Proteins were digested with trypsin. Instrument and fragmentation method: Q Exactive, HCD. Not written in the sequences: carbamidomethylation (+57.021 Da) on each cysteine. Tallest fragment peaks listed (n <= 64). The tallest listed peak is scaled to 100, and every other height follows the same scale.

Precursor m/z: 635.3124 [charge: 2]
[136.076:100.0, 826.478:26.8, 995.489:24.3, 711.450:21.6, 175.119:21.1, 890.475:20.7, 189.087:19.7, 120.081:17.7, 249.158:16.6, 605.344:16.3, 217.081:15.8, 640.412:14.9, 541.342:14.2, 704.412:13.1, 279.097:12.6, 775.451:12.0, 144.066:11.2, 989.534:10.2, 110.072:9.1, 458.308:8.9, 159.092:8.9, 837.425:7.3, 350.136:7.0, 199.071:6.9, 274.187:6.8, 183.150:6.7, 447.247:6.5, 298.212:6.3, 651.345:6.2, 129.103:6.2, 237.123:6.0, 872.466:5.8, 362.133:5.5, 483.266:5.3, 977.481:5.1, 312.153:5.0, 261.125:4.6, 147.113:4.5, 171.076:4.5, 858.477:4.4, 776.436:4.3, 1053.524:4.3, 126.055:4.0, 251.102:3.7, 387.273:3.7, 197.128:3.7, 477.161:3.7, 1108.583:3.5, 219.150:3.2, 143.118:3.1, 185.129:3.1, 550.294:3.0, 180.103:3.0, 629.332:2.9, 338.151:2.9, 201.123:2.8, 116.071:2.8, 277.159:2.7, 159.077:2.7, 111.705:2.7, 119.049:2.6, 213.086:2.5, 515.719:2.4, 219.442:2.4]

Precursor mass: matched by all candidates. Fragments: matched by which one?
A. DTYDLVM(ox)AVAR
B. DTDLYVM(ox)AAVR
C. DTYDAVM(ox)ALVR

Option: C; peptide: DTYDAVM(ox)ALVR. b and y ions matched to peaks: 5 for A, 4 for B and 9 for C.

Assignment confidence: 0.99
Peak annotations: 136.076 (imm. Y), 175.119 (y1), 185.129 (internal AL), 189.087 (a2), 199.071 (b2-H2O), 217.081 (b2), 251.102 (internal YD-CO), 274.187 (y2), 279.097 (internal YD), 350.136 (internal YDA), 362.133 (b3-H2O), 387.273 (y3), 458.308 (y4), 477.161 (b4-H2O), 541.342 (y5-CH4SO), 605.344 (y5), 640.412 (y6-CH4SO), 704.412 (y6), 711.450 (y7-CH4SO), 775.451 (y7), 826.478 (y8-CH4SO), 872.466 (y8-H2O), 890.475 (y8), 989.534 (y9-CH4SO)